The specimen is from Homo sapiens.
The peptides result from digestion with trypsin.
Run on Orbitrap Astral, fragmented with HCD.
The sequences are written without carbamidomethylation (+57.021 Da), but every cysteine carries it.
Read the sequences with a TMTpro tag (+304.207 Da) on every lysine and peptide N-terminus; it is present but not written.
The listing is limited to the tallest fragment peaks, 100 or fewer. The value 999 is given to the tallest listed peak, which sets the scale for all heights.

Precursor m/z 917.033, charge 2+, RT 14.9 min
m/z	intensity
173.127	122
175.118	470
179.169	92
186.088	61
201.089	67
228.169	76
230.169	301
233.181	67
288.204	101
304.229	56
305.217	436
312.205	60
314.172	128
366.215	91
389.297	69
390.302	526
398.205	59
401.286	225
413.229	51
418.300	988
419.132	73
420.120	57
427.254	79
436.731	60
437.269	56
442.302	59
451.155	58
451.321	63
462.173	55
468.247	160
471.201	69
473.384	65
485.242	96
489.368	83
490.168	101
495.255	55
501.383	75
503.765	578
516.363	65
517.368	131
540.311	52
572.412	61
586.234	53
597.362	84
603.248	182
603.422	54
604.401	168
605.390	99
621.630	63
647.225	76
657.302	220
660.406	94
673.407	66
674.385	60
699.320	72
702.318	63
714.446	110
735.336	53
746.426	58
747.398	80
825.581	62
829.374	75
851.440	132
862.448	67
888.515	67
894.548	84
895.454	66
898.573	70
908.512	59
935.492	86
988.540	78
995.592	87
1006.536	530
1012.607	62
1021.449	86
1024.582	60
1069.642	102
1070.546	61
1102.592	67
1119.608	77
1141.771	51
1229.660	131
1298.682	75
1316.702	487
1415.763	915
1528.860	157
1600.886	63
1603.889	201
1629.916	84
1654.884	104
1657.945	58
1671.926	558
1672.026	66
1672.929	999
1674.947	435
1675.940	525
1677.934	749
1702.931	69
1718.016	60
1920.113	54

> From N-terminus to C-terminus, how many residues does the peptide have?
The peptide has 14 residues.

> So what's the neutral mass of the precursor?
1832.051 Da; that is (m/z − 1.00728) times 2.

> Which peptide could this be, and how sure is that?
* IVSCGNAIIAELLR: 99%

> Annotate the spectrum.
175.118 is y1 +R; 288.204 is y2 +L; 401.286 is y3 +L; 714.446 is y6 +IAE; 898.573 is y8 +AI; 1012.607 is y9 +N; 1069.642 is y10 +G; 1229.660 is y11 +C; 1316.702 is y12 +S; 1415.763 is y13 +V; 418.300 is b1 +I; 517.368 is b2 +V; 604.401 is b3 +S; 935.492 is b6 +CGN; 1006.536 is b7 +A; 1119.608 is b8 +I; 995.592 is y9-NH3; 1298.682 is y12-H2O; 746.426 is b4-H2O; 1102.592 is b8-NH3; 1528.860 is b12-NH3; 390.302 is a1; 489.368 is a2; 908.512 is p-NH3²⁺; 314.172 is IAE internal; 419.132 is SCGN internal; 427.254 is IIAE internal